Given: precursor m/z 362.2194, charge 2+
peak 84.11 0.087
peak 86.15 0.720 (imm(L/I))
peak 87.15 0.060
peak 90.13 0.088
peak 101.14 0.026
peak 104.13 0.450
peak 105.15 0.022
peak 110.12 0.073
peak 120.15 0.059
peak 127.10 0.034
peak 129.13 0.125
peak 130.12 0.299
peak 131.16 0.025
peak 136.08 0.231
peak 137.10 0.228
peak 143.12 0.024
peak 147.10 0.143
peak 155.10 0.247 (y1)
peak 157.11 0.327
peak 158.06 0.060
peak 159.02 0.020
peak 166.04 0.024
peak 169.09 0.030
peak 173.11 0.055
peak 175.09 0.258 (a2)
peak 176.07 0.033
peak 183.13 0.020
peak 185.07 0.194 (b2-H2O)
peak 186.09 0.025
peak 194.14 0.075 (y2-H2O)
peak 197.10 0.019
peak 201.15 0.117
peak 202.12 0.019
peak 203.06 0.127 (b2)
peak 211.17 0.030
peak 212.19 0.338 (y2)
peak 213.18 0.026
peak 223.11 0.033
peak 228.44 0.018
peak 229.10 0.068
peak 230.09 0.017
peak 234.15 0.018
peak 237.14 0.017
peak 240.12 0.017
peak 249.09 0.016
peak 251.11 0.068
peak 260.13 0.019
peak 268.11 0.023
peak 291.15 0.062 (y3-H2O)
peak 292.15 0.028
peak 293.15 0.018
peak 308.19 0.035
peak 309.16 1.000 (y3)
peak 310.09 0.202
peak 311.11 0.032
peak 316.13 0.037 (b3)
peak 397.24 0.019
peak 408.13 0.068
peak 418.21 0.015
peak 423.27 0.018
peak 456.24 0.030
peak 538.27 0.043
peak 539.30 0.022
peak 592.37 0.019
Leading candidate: MALVPGK(+8.01)
Probability: 0.99
Mods: a heavy SILAC label on K7
Formula: C26[13C]6H58N6[15N]2O8S
Precursor mass error: +0.3 ppm
From protein: Leucine--tRNA ligase, mitochondrial (LARS2, Q15031)
Taxon: Homo sapiens
Observed mass: 722.424 Da
Residues the ladder does not order: M1-A2

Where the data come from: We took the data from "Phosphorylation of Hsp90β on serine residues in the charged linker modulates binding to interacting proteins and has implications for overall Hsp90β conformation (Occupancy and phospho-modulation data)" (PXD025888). The sample originates from Homo sapiens. Measurements were performed with Orbitrap Fusion as the instrument. The fragment scans are low resolution (about ±0.5 m/z).